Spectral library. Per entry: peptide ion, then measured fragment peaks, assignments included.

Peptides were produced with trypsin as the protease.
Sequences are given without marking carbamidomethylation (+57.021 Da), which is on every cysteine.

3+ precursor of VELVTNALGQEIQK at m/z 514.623
129.10 : 108 <y1-H2O>
130.09 : 80 <y1-NH3>
147.11 : 140 <y1>
157.13 : 999
183.15 : 352
185.13 : 340
185.16 : 88
186.09 : 162
201.12 : 218 <a2>
211.14 : 149
218.15 : 161
229.12 : 327 <b2>
257.16 : 104 <y2-H2O>
258.14 : 171 <y2-NH3>
275.17 : 138 <y2>
287.13 : 92 <int TNA>
300.16 : 380
315.13 : 215 <int GQE>
342.20 : 203 <b3>
371.19 : 232 <int QEI>
388.25 : 83 <y3>
425.24 : 86
441.27 : 95 <b4>
442.28 : 479
443.28 : 501
499.29 : 129 <y4-H2O>
517.29 : 130 <y4>
541.35 : 280
628.33 : 113 <y5-NH3>
654.44 : 159
655.43 : 286
685.35 : 80 <y6-NH3>
702.38 : 894 <y6>
725.46 : 135
726.47 : 298
727.40 : 143 <b7>
815.47 : 186 <y7>
840.49 : 198
841.50 : 673
931.43 : 81
Confidence in the match: 99%

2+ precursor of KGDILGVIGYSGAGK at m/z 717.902
129.10 : 999 <y1-H2O>
130.09 : 120 <y1-NH3>
133.04 : 146
135.12 : 101
136.08 : 203 <Imm-Y>
143.12 : 134
147.11 : 510 <y1>
169.10 : 111 <b2-NH3>
185.16 : 146
186.12 : 99 <b2>
221.14 : 97
244.09 : 129
254.02 : 119
275.17 : 109 <y3>
301.15 : 115 <b3>
382.12 : 108
414.23 : 126 <b4>
625.44 : 106
639.30 : 360 <y7>
687.96 : 105
724.72 : 103
762.55 : 126
785.23 : 112
908.48 : 394 <y10>
952.52 : 115
1021.56 : 191 <y11>
Confidence in the match: 99%

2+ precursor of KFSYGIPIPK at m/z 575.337
84.04 : 23
84.08 : 629 <Imm-K-NH3>
86.10 : 999 <Imm-L/I>
101.11 : 76 <a1>
104.05 : 64
110.07 : 45
120.08 : 81 <Imm-F>
129.10 : 577 <y1-H2O>
130.09 : 59 <y1-NH3>
136.08 : 66 <Imm-Y>
141.10 : 17
147.11 : 165 <y1>
157.13 : 149
172.07 : 42
183.11 : 53
183.15 : 43
185.13 : 41
185.16 : 21
187.14 : 22
201.12 : 74
217.08 : 17
226.15 : 96 <y2-H2O>
229.12 : 66
231.15 : 20
244.17 : 573 <y2>
258.14 : 18
291.17 : 23
362.20 : 35
454.30 : 105 <y4>
673.33 : 20
696.37 : 108 <b6>
744.37 : 21
787.47 : 17 <y7>
793.43 : 17 <b7>
874.50 : 62 <y8>
879.51 : 19
906.50 : 57 <b8>
958.46 : 22
1021.57 : 37 <y9>
1034.40 : 39
Confidence in the match: 99%

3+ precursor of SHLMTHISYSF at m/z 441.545
103.05 : 57
107.05 : 62
110.07 : 188 <Imm-H>
120.08 : 999 <Imm-F>
129.10 : 56
136.08 : 270 <Imm-Y>
147.11 : 42
149.06 : 19
166.06 : 11
166.09 : 324 <y1>
173.13 : 28 <int IS-CO>
179.05 : 37
179.09 : 12
186.12 : 38
195.09 : 24
197.10 : 41 <a2>
201.12 : 27 <int IS>
208.07 : 53
219.15 : 25
223.11 : 12 <int SY-CO>
225.10 : 236 <b2>
236.07 : 19
251.10 : 22 <int SY>
253.12 : 35 <y2>
283.14 : 38
338.18 : 87 <b3>
370.16 : 12 <int MTH>
455.24 : 25
483.24 : 30 <int HLMT>
515.16 : 21
552.26 : 31 <b5-H2O>
570.27 : 34 <b5>
645.36 : 11
665.34 : 11
679.34 : 21 <a6>
683.36 : 12
689.32 : 35 <b6-H2O>
707.33 : 41 <b6>
815.47 : 27
916.51 : 31
Confidence in the match: 99%